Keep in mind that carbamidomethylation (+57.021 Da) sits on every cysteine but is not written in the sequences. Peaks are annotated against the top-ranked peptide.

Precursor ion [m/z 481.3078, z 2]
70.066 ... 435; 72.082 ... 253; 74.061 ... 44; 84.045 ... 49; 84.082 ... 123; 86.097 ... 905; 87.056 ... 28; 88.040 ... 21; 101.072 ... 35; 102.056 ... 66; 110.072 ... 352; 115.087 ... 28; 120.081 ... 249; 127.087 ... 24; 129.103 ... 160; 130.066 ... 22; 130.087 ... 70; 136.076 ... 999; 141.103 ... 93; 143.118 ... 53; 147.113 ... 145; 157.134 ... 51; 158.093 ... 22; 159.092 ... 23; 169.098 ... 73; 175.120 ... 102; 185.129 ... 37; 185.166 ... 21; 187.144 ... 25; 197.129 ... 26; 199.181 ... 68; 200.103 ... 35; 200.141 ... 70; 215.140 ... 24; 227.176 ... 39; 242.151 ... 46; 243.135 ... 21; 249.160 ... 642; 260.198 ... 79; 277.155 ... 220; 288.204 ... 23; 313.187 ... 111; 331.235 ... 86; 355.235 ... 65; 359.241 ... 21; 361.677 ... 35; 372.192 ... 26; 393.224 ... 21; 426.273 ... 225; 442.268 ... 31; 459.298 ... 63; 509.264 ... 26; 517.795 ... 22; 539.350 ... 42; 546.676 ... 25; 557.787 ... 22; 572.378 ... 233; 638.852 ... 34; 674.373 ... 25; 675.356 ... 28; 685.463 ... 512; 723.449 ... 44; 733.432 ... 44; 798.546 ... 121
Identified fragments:
147.113	y1+
260.198	y2+
331.235	y3+
459.298	y4+
572.378	y5+
685.463	y6+
798.546	y7+
277.155	b2+
129.103	y1-H2O+
130.087	y1-NH3+
442.268	y4-NH3+
249.160	a2+
157.134	int AI-CO
185.129	int AI
199.181	int LI-CO
200.103	int QA
227.176	int LI
242.151	int IQ
313.187	int IQA
355.235	int IIQ
426.273	int IIQA
84.045	imm. Q-NH3
84.082	imm. K-NH3
86.097	imm. L/I
101.072	imm. Q
136.076	imm. Y
Plausible peptides:
1. YLIIQAIK (99%)
Mods: none | Bond coverage: 7 of 7 | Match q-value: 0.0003 | Residues the ladder does not order: none

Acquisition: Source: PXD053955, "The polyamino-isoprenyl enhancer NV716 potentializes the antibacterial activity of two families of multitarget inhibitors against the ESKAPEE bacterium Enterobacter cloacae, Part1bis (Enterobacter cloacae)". Species of origin: Enterobacter cloacae. The sample: strain: ATCC 23355; material: cell lysate; extract: streptavidin enrichment of click-labelled proteins. Digestion of the proteins employed trypsin. These spectra were measured on Q Exactive Plus. Charge deconvolution was applied to those fragments whose charge was readable.